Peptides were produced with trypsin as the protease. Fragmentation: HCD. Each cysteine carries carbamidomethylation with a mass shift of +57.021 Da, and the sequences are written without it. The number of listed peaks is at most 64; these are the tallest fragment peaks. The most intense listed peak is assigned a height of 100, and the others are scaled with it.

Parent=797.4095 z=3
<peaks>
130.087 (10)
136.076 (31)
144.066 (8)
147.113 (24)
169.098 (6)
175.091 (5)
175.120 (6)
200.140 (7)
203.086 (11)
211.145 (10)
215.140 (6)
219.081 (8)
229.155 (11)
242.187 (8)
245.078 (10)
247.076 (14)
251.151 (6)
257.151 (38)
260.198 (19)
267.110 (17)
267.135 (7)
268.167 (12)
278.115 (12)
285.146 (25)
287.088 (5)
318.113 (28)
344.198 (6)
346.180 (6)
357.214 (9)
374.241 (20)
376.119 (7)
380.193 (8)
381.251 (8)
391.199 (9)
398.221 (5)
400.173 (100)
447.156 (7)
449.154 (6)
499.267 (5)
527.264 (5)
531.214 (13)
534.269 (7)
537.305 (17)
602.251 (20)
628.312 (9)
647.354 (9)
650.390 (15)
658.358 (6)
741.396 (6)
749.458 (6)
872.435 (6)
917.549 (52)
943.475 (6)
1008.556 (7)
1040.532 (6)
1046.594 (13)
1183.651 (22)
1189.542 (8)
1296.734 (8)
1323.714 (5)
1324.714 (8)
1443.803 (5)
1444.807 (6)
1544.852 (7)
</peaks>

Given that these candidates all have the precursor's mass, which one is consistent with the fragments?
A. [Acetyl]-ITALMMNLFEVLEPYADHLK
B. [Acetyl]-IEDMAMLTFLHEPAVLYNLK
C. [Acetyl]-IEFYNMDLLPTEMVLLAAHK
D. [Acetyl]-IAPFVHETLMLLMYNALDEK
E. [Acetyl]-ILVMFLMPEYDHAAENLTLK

B, which is [Acetyl]-IEDMAMLTFLHEPAVLYNLK.

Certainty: confident
Interpreted peaks: y1-NH3 (130.09); imm Y (136.08); y1 (147.11); int. PA (169.10); int. MA-CO (175.09); int. MA (203.09); int. LT (215.14); int. DM-CO (219.08); y2-H2O (242.19); int. ED (245.08); int. DM (247.08); int. LH (251.15); a2 (257.15); y2 (260.20); int. HE (267.11); b2-H2O (267.14); int. PAV (268.17); int. YN (278.12); b2 (285.15); int. DMA (318.11); int. MLT (346.18); y3-NH3 (357.21); y3 (374.24); int. EDM (376.12); int. LHE (380.19); int. PAVL (381.25); int. LYN (391.20); int. FLH (398.22); b3 (400.17); int. EDMA (447.16); int. DMAM (449.15); int. TFLH (499.27); int. FLHE (527.26); b4 (531.21); y4 (537.31); b5 (602.25); y5 (650.39); int. PAVLYN (658.36); y6 (749.46); y8 (917.55); y9 (1046.59); y10 (1183.65); y11 (1296.73); y12 (1443.80); y12 M+1 (1444.81); y13 (1544.85)